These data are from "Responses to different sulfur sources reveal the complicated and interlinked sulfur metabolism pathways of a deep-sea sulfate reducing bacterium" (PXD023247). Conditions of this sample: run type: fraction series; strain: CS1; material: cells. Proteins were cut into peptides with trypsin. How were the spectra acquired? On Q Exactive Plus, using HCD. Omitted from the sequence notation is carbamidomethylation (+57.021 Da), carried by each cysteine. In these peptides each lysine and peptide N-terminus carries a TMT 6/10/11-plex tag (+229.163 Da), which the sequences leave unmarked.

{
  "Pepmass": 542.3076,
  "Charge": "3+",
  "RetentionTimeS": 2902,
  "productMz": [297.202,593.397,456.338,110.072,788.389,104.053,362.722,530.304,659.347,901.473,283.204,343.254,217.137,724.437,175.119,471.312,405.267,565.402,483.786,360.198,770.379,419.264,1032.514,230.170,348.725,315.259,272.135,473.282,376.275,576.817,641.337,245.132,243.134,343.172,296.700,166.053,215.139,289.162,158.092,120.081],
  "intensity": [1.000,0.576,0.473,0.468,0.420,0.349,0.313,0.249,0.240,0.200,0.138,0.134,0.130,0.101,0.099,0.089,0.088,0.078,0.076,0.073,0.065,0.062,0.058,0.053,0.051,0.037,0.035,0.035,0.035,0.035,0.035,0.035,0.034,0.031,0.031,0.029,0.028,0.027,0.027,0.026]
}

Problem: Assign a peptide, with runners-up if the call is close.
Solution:
1. ILHMIEEGLANR (confidence 99%)

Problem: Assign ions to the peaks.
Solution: 175.119 [y1], 289.162 [y2], 360.198 [y3], 473.282 [y4], 530.304 [y5], 659.347 [y6], 788.389 [y7], 901.473 [y8], 1032.514 [y9], 343.254 [b1], 456.338 [b2], 593.397 [b3], 297.202 [b3²⁺], 724.437 [b4], 362.722 [b4²⁺], 419.264 [b5²⁺], 483.786 [b6²⁺], 576.817 [b8²⁺], 158.092 [y1-NH3], 272.135 [y2-NH3], 343.172 [y3-NH3], 641.337 [y6-H2O], 770.379 [y7-H2O], 315.259 [a1], 565.402 [a3], 215.139 [internal-IE-CO], 217.137 [internal-MI-CO], 243.134 [internal-IE], 245.132 [internal-MI], 104.053 [imm M], 110.072 [imm H], 230.170 [cleaved tag]

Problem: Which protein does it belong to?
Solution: P-type Zn(2+) transporter (DQK91_01210, A0A6P1ZMR0), residues 321 to 332 (shared; other genes: 1).

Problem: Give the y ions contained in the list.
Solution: y1, y2, y3, y4, y5, y6, y7, y8 and y9.

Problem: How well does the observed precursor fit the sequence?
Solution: Calc. m/z 542.3063, error +2.5 ppm.